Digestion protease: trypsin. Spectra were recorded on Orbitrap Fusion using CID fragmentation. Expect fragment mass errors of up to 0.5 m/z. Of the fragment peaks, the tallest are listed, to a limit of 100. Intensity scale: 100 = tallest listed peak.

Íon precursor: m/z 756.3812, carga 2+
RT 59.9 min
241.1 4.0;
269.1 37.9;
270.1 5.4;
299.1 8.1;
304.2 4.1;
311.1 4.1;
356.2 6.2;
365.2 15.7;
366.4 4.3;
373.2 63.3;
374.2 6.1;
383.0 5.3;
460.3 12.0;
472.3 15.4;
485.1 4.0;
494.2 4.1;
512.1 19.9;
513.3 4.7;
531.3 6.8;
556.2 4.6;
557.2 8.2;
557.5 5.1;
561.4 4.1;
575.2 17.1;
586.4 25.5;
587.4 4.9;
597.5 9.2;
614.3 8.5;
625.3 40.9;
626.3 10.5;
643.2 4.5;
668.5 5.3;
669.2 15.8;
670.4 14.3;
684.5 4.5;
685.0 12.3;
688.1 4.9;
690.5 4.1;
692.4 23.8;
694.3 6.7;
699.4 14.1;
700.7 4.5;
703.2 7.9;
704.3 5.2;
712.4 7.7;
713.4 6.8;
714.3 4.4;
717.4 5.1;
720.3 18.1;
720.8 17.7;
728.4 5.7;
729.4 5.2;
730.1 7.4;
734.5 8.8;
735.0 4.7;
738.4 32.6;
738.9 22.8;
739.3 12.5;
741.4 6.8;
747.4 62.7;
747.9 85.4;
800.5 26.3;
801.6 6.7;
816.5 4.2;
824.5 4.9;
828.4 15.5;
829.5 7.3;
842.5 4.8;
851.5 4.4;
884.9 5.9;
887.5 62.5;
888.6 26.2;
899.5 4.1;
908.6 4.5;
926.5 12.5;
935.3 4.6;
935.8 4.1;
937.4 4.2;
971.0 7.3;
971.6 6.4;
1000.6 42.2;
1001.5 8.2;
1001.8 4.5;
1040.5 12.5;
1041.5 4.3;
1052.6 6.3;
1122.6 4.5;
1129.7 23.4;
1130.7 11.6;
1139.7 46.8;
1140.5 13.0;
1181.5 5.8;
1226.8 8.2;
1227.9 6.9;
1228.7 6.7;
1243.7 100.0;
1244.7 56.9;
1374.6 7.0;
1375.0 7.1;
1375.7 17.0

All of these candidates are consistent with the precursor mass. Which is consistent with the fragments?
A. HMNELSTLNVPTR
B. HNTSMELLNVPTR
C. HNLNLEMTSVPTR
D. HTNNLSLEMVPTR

Option A: HMNELSTLNVPTR. Series b and y, matched ions: 21 for A, 11 for B, 9 for C and 8 for D.

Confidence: near certain, 99%
Assigned peaks:
241.1,a2
269.1,b2
356.2,y3-NH3
365.2,b3-H2O
366.4,b3-H2O M+1
373.2,y3
374.2,y3 M+1
472.3,y4
494.2,b4-H2O
512.1,b4
513.3,b4 M+1
586.4,y5
587.4,y5 M+1
625.3,b5
626.3,b5 M+1
694.3,b6-H2O
699.4,y6
712.4,b6
747.4,precursor-H2O++
800.5,y7
801.6,y7 M+1
887.5,y8
888.6,y8 M+1
926.5,b8
1000.6,y9
1001.5,y9 M+1
1040.5,b9
1041.5,b9 M+1
1122.6,b10-NH3
1129.7,y10
1130.7,y10 M+1
1139.7,b10
1140.5,b10 M+1
1226.8,y11-NH3
1227.9,y11-NH3 M+1
1243.7,y11
1244.7,y11 M+1